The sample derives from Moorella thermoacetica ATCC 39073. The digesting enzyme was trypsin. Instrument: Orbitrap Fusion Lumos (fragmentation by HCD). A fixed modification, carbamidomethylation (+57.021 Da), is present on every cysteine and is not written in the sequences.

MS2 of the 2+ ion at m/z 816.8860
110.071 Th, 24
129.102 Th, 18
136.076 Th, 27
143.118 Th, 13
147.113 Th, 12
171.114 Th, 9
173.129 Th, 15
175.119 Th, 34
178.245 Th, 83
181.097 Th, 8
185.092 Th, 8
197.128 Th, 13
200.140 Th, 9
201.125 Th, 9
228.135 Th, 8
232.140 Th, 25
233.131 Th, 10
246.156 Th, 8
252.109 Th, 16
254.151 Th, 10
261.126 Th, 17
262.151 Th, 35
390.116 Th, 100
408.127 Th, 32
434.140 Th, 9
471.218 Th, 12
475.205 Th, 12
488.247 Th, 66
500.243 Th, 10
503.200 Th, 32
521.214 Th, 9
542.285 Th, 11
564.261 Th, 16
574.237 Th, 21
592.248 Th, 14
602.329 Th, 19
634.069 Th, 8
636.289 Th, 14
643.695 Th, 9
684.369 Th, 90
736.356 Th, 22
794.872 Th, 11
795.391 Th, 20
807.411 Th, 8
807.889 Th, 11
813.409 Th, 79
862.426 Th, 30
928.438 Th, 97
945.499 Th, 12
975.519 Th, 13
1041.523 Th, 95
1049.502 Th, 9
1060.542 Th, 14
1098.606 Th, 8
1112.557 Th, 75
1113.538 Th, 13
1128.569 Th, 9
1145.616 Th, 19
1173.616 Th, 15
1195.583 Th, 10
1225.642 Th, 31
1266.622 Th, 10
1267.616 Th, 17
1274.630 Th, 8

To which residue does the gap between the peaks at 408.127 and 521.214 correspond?
A difference of 113.087 is observed; it matches leucine or isoleucine (L/I), residue mass 113.084.

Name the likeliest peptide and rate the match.
EMM[Oxidation]LAIDEPVPESR
Conf.: strong, 95%
Alternatives: EM[Oxidation]MLAIDEPVPESR [very weak, 5%]
The peaks do not settle the modification site.

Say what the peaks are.
y1 +R at 175.12; y2 +S at 262.15; y4 +PE at 488.25; y6 +PV at 684.37; y7 +E at 813.41; y8 +D at 928.44; y9 +I at 1041.52; y10 +A at 1112.56; y11 +L at 1225.64; b3 +EMM[Oxidation] at 408.13; b4 +L at 521.21; b5 +A at 592.25; y4-NH3 at 471.22; b3-H2O at 390.12; b4-H2O at 503.20; b5-H2O at 574.24; PV internal at 197.13; M[Oxidation]L-CO internal at 233.13; M[Oxidation]L internal at 261.13

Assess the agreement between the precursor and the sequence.
Against the calculated m/z of 816.8840, the error is +2.4 ppm.

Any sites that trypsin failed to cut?
None present.